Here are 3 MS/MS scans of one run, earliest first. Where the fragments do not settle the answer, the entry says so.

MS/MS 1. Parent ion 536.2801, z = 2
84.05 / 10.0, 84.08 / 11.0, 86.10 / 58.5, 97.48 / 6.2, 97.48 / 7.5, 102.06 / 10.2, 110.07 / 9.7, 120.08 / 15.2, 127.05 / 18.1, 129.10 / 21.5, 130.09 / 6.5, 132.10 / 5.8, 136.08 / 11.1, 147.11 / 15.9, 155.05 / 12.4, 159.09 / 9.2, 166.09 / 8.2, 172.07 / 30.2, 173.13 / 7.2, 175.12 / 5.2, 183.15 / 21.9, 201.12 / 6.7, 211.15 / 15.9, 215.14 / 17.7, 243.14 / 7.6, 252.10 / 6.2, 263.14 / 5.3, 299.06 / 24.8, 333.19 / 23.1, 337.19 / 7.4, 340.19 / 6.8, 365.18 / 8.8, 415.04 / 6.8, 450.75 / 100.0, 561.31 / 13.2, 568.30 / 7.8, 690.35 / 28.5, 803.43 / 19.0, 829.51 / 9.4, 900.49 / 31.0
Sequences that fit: unassigned

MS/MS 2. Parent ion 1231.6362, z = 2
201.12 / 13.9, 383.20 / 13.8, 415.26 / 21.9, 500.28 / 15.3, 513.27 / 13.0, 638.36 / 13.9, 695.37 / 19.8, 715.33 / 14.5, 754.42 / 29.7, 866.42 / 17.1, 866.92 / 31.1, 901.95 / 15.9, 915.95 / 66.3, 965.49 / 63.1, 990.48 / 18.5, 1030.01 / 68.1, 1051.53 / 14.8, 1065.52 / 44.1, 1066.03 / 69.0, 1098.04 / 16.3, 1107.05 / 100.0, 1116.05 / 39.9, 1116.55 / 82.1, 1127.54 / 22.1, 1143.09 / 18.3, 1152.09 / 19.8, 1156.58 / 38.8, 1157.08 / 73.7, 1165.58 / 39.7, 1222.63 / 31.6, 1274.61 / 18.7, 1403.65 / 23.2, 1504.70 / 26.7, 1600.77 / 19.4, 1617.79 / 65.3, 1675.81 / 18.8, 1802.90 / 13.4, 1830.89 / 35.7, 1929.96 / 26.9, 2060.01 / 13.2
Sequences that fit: unknown

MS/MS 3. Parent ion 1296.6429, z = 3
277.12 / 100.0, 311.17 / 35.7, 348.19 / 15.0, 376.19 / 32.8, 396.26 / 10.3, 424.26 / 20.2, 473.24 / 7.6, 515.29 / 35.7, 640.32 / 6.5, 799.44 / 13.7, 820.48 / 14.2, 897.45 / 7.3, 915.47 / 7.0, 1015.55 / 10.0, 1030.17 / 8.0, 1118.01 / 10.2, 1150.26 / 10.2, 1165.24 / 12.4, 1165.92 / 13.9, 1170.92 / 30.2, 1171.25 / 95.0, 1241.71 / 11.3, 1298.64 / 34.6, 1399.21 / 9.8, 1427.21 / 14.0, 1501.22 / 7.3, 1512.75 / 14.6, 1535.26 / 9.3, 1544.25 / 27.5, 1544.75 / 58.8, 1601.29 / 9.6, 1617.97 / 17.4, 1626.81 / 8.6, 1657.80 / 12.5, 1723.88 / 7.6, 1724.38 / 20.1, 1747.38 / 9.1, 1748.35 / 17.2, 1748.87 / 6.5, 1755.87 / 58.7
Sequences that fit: not identified

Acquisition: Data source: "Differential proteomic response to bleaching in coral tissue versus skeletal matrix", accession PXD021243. The study compares how the proteome of coral tissue and skeletal matrix of Montipora capitata responds to thermal bleaching. Colonies were split into clonal halves kept at ambient (about 25 °C) or raised (about 30 °C) temperature. The runs deposited here are skeletal matrix samples from non-bleached corals. Digested with trypsin. How were the spectra acquired? On Q Exactive, using HCD.